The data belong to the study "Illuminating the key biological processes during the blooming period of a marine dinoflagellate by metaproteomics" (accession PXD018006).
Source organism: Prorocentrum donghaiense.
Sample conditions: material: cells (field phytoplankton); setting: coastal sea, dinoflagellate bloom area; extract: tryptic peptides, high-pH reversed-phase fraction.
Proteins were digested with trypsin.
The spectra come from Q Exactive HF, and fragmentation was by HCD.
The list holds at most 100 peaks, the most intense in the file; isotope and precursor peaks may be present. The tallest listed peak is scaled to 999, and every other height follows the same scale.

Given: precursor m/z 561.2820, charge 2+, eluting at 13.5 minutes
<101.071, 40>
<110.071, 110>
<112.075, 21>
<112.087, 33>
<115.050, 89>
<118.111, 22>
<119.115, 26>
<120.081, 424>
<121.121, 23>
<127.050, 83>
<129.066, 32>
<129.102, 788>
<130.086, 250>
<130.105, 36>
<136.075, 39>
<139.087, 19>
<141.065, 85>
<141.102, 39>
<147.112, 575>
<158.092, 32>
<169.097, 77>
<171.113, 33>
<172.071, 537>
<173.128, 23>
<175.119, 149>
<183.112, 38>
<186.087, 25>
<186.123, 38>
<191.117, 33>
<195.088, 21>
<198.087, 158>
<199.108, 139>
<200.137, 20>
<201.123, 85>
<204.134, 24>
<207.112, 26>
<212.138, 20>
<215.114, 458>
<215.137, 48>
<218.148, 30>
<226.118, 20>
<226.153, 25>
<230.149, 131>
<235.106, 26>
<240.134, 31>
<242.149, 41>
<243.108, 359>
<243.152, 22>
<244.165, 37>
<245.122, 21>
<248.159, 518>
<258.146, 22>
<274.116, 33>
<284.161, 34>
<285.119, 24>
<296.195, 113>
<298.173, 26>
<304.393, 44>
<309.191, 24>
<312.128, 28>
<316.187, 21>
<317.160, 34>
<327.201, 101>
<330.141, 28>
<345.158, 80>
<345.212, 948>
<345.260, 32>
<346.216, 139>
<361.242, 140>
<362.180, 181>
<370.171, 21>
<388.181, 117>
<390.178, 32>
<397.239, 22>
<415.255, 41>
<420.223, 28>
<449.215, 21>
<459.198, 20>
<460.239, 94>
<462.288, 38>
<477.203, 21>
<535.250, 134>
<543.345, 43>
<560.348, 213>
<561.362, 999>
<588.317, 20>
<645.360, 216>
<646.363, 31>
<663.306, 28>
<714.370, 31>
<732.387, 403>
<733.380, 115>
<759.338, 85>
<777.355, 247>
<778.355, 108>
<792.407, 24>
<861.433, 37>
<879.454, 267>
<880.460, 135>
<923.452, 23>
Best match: GGGAFSGKDPTK (high)
PTMs: none | Theoretical neutral mass: 1120.5513 Da | Bond coverage: 9 of 11 | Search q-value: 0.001
Fragment ions: int. GA-CO = 101.071, b2+ = 115.050, Imm-F = 120.081, int. GA = 129.066, y1-H2O+ = 129.102, y1-NH3+ = 130.086, y1-H2O+ M+1 = 130.105, y1+ = 147.112, int. PT-CO = 171.113, b3+ = 172.071, int. GGA = 186.087, int. GK = 186.123, int. PT = 199.108, int. FS-CO = 207.112, a4+ = 215.114, y2-H2O+ = 230.149, int. FS = 235.106, b4+ = 243.108, y2+ = 248.159, y3-H2O+ = 327.201, y3+ = 345.212, y3+ M+1 = 346.216, a5+ = 362.180, int. SGKD = 388.181, b5+ = 390.178, int. FSGK = 420.223, a6+ = 449.215, b6-H2O+ = 459.198, y4+ = 460.239, b6+ = 477.203, y6+ = 645.360, y6+ M+1 = 646.363, y7-H2O+ = 714.370, y7+ = 732.387, b9-H2O+ = 759.338, b9+ = 777.355, b9+ M+1 = 778.355, y8+ = 879.454, y8+ M+1 = 880.460